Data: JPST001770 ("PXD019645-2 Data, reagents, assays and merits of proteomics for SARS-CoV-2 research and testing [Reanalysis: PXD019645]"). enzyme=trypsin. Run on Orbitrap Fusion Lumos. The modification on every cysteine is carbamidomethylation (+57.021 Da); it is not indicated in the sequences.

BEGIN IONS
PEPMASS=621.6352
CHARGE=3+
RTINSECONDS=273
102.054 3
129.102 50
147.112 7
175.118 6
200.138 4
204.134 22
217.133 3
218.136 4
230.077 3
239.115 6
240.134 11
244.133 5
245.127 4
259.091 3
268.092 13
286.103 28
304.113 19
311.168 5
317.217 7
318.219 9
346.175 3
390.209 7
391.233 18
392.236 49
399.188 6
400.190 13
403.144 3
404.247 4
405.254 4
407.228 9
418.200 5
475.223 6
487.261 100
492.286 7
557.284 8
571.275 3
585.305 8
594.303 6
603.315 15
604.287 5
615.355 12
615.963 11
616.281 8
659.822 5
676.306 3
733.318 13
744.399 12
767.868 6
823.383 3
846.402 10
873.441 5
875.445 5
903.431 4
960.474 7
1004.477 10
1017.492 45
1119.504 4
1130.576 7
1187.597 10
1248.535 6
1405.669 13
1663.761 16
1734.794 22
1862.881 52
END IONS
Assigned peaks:
ion	m/z
y1	175.118
y4	390.209
y5	487.261
y5++	244.133
y6	615.355
y7	744.399
y8	873.441
y9	960.474
y10	1017.492
y11	1130.576
y12	1187.597
y12++	594.303
y13++	659.822
y14	1405.669
y15++	767.868
y16	1663.761
y17	1734.794
b2	200.138
b7	733.318
b8	846.402
b9	903.431
b11	1119.504
b12	1248.535
y11-NH3++	557.284
y12-H2O++	585.305
y16-H2O++	823.383
b3-H2O	311.168
parent-NH3+++	615.963
parent	1862.881
internal EE	259.091
internal GSEE	403.144
imm(E)	102.054
Suggested sequence: KAEESMGIGSEEKPGTGR (confident)
Mods: none; Mass error: -0.1 ppm; Share of listed intensity explained: 54%; Bond coverage: 15 of 17; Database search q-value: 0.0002; Observed mass: 1861.884 Da